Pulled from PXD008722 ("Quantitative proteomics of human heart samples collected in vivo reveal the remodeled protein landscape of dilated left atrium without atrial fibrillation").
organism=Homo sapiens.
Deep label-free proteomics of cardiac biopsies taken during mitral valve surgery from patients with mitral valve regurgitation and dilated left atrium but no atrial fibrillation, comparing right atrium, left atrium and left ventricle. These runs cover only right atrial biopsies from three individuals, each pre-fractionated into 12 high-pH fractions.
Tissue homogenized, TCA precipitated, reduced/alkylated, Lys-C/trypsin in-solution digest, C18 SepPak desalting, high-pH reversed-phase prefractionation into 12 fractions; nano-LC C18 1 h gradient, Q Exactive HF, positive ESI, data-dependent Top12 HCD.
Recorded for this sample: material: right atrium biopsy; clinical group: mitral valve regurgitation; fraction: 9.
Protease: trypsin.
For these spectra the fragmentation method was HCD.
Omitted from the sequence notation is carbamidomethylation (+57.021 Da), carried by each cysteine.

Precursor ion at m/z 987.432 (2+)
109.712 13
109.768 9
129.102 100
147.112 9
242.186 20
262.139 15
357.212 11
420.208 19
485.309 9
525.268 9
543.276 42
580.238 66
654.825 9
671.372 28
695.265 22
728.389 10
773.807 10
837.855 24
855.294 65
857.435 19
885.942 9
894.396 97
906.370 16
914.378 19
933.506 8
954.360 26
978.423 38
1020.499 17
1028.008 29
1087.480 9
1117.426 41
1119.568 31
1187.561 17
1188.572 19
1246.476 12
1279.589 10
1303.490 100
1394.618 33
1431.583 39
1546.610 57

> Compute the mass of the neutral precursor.
A neutral mass of 1972.849 Da follows from (m/z − 1.00728) × 2.

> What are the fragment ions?
y1-H2O 129.102 | y1 147.112 | internal LK 242.186 | y2 262.139 | internal DLK 357.212 | y4 420.208 | internal LKDK 485.309 | b5-H2O 525.268 | b5 543.276 | y5 580.238 | b6 671.372 | y6 695.265 | b7 728.389 | y13++ 773.807 | y14++ 837.855 | y7 855.294 | b8 857.435 | y15++ 894.396 | b16++ 914.378 | y8 954.360 | precursor-H2O++ 978.423 | b9 1020.499 | y9 1117.426 | b10 1119.568 | y10 1246.476 | b11 1279.589 | y11 1303.490 | b12 1394.618 | y12 1431.583 | y13 1546.610

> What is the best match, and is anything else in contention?
ADLKDKGEYVCDCGTDK
Conf.: near certain

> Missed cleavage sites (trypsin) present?
2 (after K4 and K6).

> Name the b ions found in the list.
b5, b6, b7, b8, b9, b10, b11, b12 and b16.

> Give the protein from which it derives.
Titin (TTN, Q8WZ42), residues 12650 to 12666.